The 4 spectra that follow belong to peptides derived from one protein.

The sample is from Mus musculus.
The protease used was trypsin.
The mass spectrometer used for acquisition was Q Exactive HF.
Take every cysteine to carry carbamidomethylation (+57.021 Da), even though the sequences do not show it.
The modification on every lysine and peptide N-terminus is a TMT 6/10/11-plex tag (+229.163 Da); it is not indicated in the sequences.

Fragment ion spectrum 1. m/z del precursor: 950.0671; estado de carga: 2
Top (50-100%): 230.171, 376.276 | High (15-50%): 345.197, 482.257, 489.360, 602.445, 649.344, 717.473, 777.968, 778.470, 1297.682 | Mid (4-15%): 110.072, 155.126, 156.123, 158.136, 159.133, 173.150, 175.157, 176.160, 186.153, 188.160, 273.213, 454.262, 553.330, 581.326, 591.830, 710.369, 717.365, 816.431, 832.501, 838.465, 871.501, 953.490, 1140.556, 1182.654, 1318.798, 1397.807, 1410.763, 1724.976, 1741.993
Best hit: DHVEKDDIIK
Estimated confidence: 0.99
Labelled peaks: {"whole tag": 230.171, "y1": 376.276, "b1": 345.197, "b2": 482.257, "y3": 602.445, "b7": 1297.682, "b7(2+)": 649.344, "y4": 717.473, "y9(2+) 13C": 778.470, "y2": 489.360, "y9(2+)": 777.968, "a2": 454.262, "b3": 581.326, "b4": 710.369, "b6": 1182.654, "a3": 553.330, "imm. H": 110.072, "y5": 832.501, "int EKDD": 717.365, "b8": 1410.763, "y7": 1318.798, "b6(2+)": 591.830}

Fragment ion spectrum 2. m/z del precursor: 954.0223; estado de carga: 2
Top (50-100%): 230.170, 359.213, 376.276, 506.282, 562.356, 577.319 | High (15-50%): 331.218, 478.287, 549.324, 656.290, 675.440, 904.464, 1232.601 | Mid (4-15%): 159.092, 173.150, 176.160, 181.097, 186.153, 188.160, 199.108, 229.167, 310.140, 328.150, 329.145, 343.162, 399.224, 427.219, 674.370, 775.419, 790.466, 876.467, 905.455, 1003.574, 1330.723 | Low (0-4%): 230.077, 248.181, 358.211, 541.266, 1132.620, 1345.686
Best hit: EFAPTEVNDIWK
Estimated confidence: 0.99
Labelled peaks: {"whole tag": 230.170, "b2": 506.282, "b1": 359.213, "b3": 577.319, "y2": 562.356, "y1": 376.276, "y3": 675.440, "a1": 331.218, "a2": 478.287, "a3": 549.324, "b9": 1232.601, "int PTEVND": 656.290, "b6": 904.464, "y9": 1330.723, "int PTE": 328.150, "int PTE-H2O": 310.140, "int PTEV": 427.219, "y4": 790.466, "a6": 876.467, "imm. W": 159.092, "y6": 1003.574, "b5": 775.419, "int PT-H2O": 181.097, "int PT": 199.108, "int VND": 329.145, "int EVN": 343.162, "b4": 674.370, "int PTEVN": 541.266, "int ND": 230.077, "b10": 1345.686, "y7": 1132.620}

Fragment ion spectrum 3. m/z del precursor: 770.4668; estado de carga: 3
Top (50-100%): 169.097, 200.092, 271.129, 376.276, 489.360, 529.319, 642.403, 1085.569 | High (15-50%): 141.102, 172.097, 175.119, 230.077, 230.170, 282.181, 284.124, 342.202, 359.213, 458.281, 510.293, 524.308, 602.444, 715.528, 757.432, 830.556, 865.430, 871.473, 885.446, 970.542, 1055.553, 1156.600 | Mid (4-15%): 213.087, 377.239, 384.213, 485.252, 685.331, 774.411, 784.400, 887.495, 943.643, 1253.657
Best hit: EVALDNVDPAILDLIIK
Estimated confidence: 0.99
Labelled peaks: {"y2": 489.360, "y1": 376.276, "b8": 1085.569, "b4": 642.403, "b3": 529.319, "int PA": 169.097, "b6": 871.473, "y3": 602.444, "b5": 757.432, "whole tag": 230.170, "b2": 458.281, "int DPA": 284.124, "b7": 970.542, "b1": 359.213, "int PA-CO": 141.102, "y4": 715.528, "y5": 830.556, "int DN": 230.077, "int ILD": 342.202, "int PAILD": 510.293, "int PAI": 282.181, "y6": 943.643, "b10": 1253.657, "int DP": 213.087}

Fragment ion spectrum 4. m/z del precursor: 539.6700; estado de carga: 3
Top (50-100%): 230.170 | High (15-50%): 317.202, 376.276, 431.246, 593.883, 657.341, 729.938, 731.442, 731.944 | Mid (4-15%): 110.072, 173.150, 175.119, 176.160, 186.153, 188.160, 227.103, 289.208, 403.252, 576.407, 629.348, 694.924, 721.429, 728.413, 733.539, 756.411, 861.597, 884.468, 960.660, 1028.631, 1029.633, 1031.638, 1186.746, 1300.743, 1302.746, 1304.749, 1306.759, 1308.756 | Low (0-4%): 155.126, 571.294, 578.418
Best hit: SNPEVQKK
Estimated confidence: 0.99
Labelled peaks: {"whole tag": 230.170, "b2": 431.246, "y1": 376.276, "y6(2+)": 593.883, "b4": 657.341, "b1": 317.202, "a2": 403.252, "b5": 756.411, "a1": 289.208, "a4": 629.348, "y6": 1186.746, "a5": 728.413, "b6": 884.468, "y4": 960.660, "y2": 733.539, "y3": 861.597}

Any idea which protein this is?
Kelch-like protein 41 (Klhl41, A2AUC9).

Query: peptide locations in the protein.
EVALDNVDPAILDLIIK (73-89), DHVEKDDIIK (234-243), SNPEVQKK (244-251), EFAPTEVNDIWK (559-570).

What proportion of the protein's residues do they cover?
The covered part amounts to 47 of 606 residues (8%).